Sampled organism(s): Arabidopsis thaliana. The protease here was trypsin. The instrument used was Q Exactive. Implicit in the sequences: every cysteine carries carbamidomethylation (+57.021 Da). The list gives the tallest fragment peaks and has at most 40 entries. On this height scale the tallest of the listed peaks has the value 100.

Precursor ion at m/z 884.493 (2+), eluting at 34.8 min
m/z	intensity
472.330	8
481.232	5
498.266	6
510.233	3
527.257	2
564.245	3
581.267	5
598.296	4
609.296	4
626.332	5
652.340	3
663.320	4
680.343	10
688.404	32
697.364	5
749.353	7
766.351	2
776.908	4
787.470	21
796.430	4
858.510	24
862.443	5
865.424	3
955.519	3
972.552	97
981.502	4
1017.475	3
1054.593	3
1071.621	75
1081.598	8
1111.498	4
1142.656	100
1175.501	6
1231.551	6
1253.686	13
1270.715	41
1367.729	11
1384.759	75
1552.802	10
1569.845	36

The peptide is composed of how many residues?
A total of 17 residues.

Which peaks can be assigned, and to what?
472.330	y4
688.404	y6
787.470	y7
858.510	y8
972.552	y9
1071.621	y10
1142.656	y11
1270.715	y12
1384.759	y13
1569.845	y15
498.266	b5
626.332	b6
697.364	b7
796.430	b8
981.502	b10
955.519	y9-NH3
1054.593	y10-NH3
1253.686	y12-NH3
1367.729	y13-NH3
1552.802	y15-NH3
776.908	y15-NH3^2+
609.296	b6-NH3
680.343	b7-NH3

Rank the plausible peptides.
VVGQNQAVNAVSEAILR
Confidence: very strong, 99%

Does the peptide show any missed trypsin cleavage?
No missed sites.

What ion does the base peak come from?
Ion y11 is the peak at m/z 1142.656: the last 11 residues (AVNAVSEAILR), charge 1+.

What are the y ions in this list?
y4, y6, y7, y8, y9, y10, y11, y12, y13 and y15.

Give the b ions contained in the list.
b5, b6, b7, b8 and b10.